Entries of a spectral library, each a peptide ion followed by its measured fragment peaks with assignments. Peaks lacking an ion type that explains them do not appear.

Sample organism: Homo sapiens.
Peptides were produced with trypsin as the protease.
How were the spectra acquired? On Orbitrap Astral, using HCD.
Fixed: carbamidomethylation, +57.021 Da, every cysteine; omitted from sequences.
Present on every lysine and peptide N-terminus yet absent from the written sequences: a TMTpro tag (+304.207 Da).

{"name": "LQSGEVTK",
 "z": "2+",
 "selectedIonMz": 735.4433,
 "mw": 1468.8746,
 "mass": [305.212,390.303,418.299,451.323,518.360,546.354,552.368,633.386,651.439,791.459,819.453,918.519,924.530,1019.567,1034.572,1052.600],
 "rel_int": [68,57,100,50,15,47,56,19,13,12,53,43,34,58,14,53],
 "assignment": ["intact tag","a1","b1","y1","a2","b2","y2","b3","y3","a5","b5","b6","y6","b7","y7-H2O","y7"]}
How sure: 99%

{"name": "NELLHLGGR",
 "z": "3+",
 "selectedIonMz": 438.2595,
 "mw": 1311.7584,
 "mass": [110.071,158.092,175.119,215.114,223.155,232.139,251.150,270.155,272.135,289.161,364.234,385.217,402.245,419.257,456.266,520.304,522.281,539.304,548.301,633.387,652.387,661.382,746.475,765.474,774.467],
 "rel_int": [100,5,7,6,13,6,25,31,6,36,3,8,71,29,7,25,5,76,92,21,23,52,8,5,24],
 "assignment": ["imm H","y1-NH3","y1","y2-NH3","int. LH-CO","y2","int. LH","y5²⁺","y3-NH3","y3","int. LLH","y4-NH3","y4","b1","b5²⁺","a2","y5-NH3","y5","b2","a3","y6","b3","a4","y7","b4"]}
How sure: 99%

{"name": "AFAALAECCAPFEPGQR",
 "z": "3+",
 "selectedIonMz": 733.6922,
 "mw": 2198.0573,
 "mass": [120.080,175.119,286.156,305.214,376.248,415.714,440.225,457.250,523.316,586.292,594.354,665.393,778.478,830.417,901.451,912.420,1061.480],
 "rel_int": [33,22,16,25,19,17,22,70,13,15,33,100,61,40,24,20,49],
 "assignment": ["imm F","y1","y2-NH3","intact tag","b1","y7²⁺","y4-NH3","y4","b2","y5","b3","b4","b5","y7","y8","y16²⁺","y9"]}
How sure: 99%

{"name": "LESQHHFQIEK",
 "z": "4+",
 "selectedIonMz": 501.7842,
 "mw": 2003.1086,
 "mass": [110.071,120.081,305.214,418.296,451.320,509.773,518.777,547.342,550.250,562.353,580.365,592.314,693.446,762.430,899.489],
 "rel_int": [66,48,35,23,100,22,63,16,15,23,41,23,26,16,60],
 "assignment": ["imm H","imm F","intact tag","b1","y1","b6-H2O²⁺","b6²⁺","b2","int. QHHF","y2-H2O","y2","b7²⁺","y3","b4","b5"]}
How sure: 99%